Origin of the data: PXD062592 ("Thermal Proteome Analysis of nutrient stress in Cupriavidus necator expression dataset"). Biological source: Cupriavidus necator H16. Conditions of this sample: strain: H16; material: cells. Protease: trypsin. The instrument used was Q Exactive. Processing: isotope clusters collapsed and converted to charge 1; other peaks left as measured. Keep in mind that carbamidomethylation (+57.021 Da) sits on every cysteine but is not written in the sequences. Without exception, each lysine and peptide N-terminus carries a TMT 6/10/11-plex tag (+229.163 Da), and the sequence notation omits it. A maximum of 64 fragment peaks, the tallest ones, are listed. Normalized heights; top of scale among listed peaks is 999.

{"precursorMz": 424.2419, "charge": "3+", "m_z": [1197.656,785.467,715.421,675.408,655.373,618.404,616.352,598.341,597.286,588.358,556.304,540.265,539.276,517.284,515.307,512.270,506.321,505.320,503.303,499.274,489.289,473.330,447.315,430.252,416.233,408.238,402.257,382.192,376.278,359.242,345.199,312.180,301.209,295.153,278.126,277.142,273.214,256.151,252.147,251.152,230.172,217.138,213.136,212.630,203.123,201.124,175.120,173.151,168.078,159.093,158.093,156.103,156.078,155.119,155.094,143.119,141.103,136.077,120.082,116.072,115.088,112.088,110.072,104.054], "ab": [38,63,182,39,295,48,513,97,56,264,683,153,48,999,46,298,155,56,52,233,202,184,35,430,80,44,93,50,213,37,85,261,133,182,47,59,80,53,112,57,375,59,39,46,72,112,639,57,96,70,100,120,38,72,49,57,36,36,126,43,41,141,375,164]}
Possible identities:
* AESVVMIHR [secure, 99%]
Modifications: only the fixed ones | Elemental formula: C52[13C]4H96N15[15N]O15S | Monoisotopic mass: 1269.7066 Da | Precursor mass error: -2.2 ppm | Share of listed intensity explained: 69% | Cleavages seen: 8 of 8 | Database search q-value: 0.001 | Species: Cupriavidus necator | Precursor neutral mass: 1269.704 Da | Order not shown by the fragments: none
Peak labels:
  517.284 b3
  556.304 y4
  175.120 y1
  616.352 b4
  430.252 b2
  110.072 Imm-H
  230.172 tag ion
  655.373 y5
  588.358 a4
  312.180 y2
  499.274 b3-H2O
  489.289 a3
  295.153 y2-NH3
  715.421 b5
  104.054 Imm-M
  112.088 Imm-R-NH3
  301.209 b1
  158.093 y1-NH3
  598.341 b4-H2O
  402.257 a2
  273.214 a1
  251.152 internal IH
  382.192 internal MIH
  539.276 y4-NH3
  408.238 y3-NH3
  213.136 y3²⁺